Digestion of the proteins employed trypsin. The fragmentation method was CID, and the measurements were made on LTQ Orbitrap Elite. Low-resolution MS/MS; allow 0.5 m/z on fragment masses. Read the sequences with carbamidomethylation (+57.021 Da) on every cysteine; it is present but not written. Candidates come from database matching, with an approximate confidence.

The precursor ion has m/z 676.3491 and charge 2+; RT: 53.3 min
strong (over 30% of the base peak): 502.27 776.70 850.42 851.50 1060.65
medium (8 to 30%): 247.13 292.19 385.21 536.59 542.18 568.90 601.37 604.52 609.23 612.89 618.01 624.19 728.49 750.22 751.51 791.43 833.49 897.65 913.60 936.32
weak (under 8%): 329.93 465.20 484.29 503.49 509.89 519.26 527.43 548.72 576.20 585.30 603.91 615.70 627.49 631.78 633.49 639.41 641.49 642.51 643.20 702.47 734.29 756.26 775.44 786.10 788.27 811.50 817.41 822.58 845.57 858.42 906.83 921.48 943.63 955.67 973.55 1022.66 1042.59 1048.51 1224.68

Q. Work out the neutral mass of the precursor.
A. 1350.684 Da [(m/z − 1.00728) × 2].

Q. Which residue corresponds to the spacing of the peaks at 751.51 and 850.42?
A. The spacing comes out at 98.91. That corresponds to valine (V), residue mass 99.07.

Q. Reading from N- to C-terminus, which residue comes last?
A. Valine, symbol V.

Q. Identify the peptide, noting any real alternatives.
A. YKPFSQVPTGEV
Reliability: 0.99

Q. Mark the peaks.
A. y2 +EV 247.13 | y5 +PTG 502.27 | y6 +V 601.37 | y10 1060.65 | b2 +YK 292.19 | b6 751.51 | b7 +V 850.42 | b9 +PT 1048.51 | b11++ +GE 618.01 | y5-H2O 484.29 | y10-H2O 1042.59 | b4-NH3 519.26 | b6-NH3 734.29 | b7-NH3 833.49 | a7 822.58 | b7 isotope 851.50

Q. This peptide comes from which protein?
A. Complement factor H-related protein 1 (CFHR1, Q03591), residues 39 to 50 (shared; other genes: 1).

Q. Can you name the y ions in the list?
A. y2, y5, y6 and y10.

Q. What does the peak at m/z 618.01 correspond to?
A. mz=618.01; ion=b11++; description=the first 11 residues (YKPFSQVPTGE), charge 2+